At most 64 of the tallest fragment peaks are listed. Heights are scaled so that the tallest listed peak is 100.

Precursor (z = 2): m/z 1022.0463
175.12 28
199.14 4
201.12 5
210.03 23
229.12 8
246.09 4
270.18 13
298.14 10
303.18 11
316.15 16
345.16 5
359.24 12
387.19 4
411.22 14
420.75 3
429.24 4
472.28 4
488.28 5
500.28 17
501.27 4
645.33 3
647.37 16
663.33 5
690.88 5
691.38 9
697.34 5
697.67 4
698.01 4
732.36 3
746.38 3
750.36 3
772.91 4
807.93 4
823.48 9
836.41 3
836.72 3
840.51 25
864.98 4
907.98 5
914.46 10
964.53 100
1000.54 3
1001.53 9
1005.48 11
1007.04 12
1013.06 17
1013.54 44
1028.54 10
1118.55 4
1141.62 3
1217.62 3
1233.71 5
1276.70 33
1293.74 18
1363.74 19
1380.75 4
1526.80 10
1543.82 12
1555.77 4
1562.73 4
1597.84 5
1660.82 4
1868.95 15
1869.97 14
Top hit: DLSLAYSPGVAEPVREIAR
Confidence: secure, 99%
Alternative assignments: none
PTMs: none
Formula: C90H147N25O29
Monoisotopic mass: 2042.0797 Da
Mass error: -0.8 ppm
Matched intensity: 70%
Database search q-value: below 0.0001
Protein's organism: Pseudomonas aeruginosa
Order not fixed by the main ion series: P8-E12, P13-R15, I17-A18
Annotation: 175.12 y1 +R, 359.24 y3 +IA, 488.28 y4 +E, 840.51 y7 +PVR, 1293.74 y12, 647.37 y12++, 1380.75 y13 +S, 690.88 y13++, 1543.82 y14 +Y, 807.93 y15++ +A, 907.98 y17++ +SL, 964.53 y18++ +L, 229.12 b2 +DL, 316.15 b3 +S, 429.24 b4 +L, 500.28 b5 +A, 663.33 b6 +Y, 750.36 b7 +S, 1868.95 b18, 823.48 y7-NH3, 1276.70 y12-NH3, 1363.74 y13-NH3, 1526.80 y14-NH3, 1597.84 y15-NH3, 298.14 b3-H2O, 411.22 b4-H2O, 645.33 b6-H2O, 732.36 b7-H2O, 201.12 a2, 472.28 a5, 1013.06 p-H2O++, 1013.54 p-NH3++

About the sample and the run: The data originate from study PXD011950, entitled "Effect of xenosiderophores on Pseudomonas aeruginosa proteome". The sample comes from Pseudomonas aeruginosa PAO1. The sample: strain: PAO1; material: cell lysate; medium: iron-starvation medium. The sample was digested using trypsin. Which instrument? Q Exactive.